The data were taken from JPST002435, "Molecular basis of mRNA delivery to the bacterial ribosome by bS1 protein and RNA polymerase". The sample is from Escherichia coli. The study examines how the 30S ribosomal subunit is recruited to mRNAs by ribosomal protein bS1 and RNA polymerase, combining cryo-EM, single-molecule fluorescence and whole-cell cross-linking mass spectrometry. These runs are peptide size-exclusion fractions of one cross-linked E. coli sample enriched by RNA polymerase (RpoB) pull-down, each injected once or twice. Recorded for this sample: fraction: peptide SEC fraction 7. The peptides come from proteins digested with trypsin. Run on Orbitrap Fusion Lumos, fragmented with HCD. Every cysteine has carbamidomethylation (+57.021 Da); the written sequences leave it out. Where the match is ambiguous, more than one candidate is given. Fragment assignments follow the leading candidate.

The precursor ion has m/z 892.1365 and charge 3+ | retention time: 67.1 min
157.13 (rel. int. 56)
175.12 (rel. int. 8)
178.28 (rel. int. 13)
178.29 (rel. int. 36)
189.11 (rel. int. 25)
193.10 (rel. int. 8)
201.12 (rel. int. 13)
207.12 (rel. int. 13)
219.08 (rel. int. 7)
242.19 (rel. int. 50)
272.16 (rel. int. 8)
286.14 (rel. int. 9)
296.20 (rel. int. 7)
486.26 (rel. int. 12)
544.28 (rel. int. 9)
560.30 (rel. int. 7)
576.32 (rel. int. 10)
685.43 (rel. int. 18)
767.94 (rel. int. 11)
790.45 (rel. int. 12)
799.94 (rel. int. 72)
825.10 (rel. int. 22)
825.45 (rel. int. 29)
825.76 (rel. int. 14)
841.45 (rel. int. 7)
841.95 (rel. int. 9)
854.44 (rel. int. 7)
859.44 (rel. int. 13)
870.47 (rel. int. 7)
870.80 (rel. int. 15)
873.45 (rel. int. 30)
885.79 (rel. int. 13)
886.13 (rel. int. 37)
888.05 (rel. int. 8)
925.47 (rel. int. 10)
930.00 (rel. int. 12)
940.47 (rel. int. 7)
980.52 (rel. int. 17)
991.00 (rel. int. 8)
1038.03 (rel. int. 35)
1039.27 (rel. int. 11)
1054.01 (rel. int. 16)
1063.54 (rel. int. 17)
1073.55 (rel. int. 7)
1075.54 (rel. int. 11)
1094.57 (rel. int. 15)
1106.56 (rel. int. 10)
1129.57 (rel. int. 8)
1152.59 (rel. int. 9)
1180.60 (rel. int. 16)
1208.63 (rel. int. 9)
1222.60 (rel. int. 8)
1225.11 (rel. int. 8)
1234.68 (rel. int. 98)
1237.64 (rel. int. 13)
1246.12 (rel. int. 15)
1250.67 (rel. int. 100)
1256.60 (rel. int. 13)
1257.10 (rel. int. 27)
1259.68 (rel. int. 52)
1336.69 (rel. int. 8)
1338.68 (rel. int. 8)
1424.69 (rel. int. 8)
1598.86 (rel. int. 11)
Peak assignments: 544.28 b5, 576.32 y5, 790.45 y7, 825.45 b8, 886.13 precursor-H2O(3+), 925.47 y18(2+), 1106.56 y10-NH3, 1237.64 y11, 1336.69 b14, 1338.68 y12
Proposed peptides: {"PPSVYPLAPGSAAQTNSM[Oxidation]VTLGCLVK": "moderate"}